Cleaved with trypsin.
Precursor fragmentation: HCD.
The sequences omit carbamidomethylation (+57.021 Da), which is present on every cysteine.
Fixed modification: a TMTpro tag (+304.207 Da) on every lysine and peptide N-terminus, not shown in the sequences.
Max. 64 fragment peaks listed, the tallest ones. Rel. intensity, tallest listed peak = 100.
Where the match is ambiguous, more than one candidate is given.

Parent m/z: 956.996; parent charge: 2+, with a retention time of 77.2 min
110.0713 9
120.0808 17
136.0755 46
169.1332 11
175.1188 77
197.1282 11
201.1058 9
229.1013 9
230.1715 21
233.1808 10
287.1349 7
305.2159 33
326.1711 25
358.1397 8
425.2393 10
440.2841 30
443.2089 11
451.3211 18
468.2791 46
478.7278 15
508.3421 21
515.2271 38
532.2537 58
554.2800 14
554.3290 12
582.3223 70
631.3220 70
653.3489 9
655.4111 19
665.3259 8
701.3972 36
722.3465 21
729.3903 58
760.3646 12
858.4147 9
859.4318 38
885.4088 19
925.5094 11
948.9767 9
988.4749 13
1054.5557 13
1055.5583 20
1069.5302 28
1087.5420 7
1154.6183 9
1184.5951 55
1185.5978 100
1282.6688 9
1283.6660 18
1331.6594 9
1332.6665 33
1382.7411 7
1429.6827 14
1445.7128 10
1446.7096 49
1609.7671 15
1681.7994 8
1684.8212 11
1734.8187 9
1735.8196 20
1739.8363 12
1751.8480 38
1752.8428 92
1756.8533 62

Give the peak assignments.
y1+ at 175.12, y4+ at 532.25, y5+ at 631.32, y6+ at 760.36, y7+ at 859.43, y8+ at 988.47, y9+ at 1087.54, y10+ at 1184.60, y11+ at 1331.66, y12+ at 1445.71, b1+ at 468.28, b2+ at 582.32, b3+ at 729.39, b5+ at 925.51, b6+ at 1054.56, b8+ at 1282.67, y2-NH3+ at 287.13, y4-NH3+ at 515.23, y9-H2O+ at 1069.53, a1+ at 440.28, a2+ at 554.33, a3+ at 701.40, int. PV-CO at 169.13, int. PV at 197.13, int. PM-CO at 201.11, int. PM at 229.10, int. PVE at 326.17, int. PME at 358.14, int. PVEV at 425.24, int. PVEVE at 554.28, int. PVEVEV at 653.35, immonium F at 120.08, immonium Y at 136.08, intact tag at 305.22

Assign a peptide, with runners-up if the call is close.
1. YNFPVEVEVPMER (prob. 99%)

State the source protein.
DNA-dependent protein kinase catalytic subunit (PRKDC, P78527), residues 1988 to 2000.

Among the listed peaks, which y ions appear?
y1, y4, y5, y6, y7, y8, y9, y10, y11 and y12.